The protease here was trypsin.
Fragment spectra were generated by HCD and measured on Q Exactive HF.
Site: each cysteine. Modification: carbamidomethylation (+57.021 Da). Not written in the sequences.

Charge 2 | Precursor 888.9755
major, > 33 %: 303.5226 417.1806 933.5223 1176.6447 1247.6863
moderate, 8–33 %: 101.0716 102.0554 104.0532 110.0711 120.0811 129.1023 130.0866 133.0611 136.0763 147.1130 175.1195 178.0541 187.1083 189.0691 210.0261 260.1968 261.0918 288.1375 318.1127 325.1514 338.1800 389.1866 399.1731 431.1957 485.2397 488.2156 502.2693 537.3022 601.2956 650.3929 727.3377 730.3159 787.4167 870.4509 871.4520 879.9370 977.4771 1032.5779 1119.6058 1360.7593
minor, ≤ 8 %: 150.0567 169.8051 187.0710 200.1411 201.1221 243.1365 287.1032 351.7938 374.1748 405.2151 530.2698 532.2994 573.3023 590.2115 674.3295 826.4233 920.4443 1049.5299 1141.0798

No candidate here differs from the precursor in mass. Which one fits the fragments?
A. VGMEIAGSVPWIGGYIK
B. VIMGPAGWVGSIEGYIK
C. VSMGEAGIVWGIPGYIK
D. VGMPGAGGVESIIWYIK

(A)
A count of matched b and y ions gives 14 for A, 2 for B, 5 for C and 3 for D.

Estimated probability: 99%
Fragment ions: immonium E at 102.0554, immonium M at 104.0532, a2 at 129.1023, y1-NH3 at 130.0866, immonium Y at 136.0763, y1 at 147.1130, int. SV at 187.1083, int. GM at 189.0691, y2 at 260.1968, int. ME at 261.0918, b3 at 288.1375, int. GME at 318.1127, int. MEI at 374.1748, a4 at 389.1866, b4-H2O at 399.1731, b4 at 417.1806, int. GMEI at 431.1957, a5 at 502.2693, b5 at 530.2698, y5 at 537.3022, a6 at 573.3023, b6 at 601.2956, y6 at 650.3929, int. PWIGGY at 674.3295, b8-H2O at 727.3377, b9-H2O at 826.4233, y8 at 933.5223, y9 at 1032.5779, y10 at 1119.6058, y11 at 1176.6447, y12 at 1247.6863, y13 at 1360.7593